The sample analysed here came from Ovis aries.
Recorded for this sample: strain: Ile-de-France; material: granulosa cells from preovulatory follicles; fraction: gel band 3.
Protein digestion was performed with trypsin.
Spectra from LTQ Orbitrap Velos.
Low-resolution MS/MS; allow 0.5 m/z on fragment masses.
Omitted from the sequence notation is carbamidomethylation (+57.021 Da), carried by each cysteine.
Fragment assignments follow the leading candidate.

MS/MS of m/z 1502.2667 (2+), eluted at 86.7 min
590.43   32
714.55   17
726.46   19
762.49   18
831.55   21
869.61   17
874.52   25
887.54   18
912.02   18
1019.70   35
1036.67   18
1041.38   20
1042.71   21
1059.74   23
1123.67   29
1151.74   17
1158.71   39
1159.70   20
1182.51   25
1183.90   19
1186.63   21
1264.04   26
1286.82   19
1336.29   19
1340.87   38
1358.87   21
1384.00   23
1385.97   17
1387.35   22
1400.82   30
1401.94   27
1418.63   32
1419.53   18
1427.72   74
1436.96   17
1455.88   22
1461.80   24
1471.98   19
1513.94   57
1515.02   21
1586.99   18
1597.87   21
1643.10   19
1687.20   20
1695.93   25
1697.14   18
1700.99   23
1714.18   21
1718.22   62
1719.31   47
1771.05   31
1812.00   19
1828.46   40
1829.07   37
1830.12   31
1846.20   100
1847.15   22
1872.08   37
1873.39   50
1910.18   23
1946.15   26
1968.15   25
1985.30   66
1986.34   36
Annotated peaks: 590.43 y5, 762.49 y7, 874.52 y8-NH3, 1019.70 y9, 1042.71 b10-NH3, 1059.74 b10, 1158.71 b11, 1159.70 b11 isotope, 1286.82 b12, 1336.29 b24++, 1400.82 b13, 1401.94 b13 isotope, 1513.94 b14, 1515.02 b14 isotope, 1586.99 y14-NH3, 1700.99 y15-NH3, 1771.05 b16, 1829.07 y16-NH3, 1830.12 y16-NH3 isotope, 1846.20 y16, 1847.15 y16 isotope, 1872.08 b17, 1968.15 b18-NH3, 1985.30 b18, 1986.34 b18 isotope
Ranked matches:
- TIISSSNENLVQNLKETLQETAQETVN	90%
Cleavages seen: 11 of 26; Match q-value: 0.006; Source protein: Uncharacterized protein (LOC114117619, A0AC11D390); Residues: 302-328; Observed mass: 3002.519 Da; Stretches of unproven order: T1-L10, K15-E16, Q19-E20, T21-A22, Q23-E24, T25-N27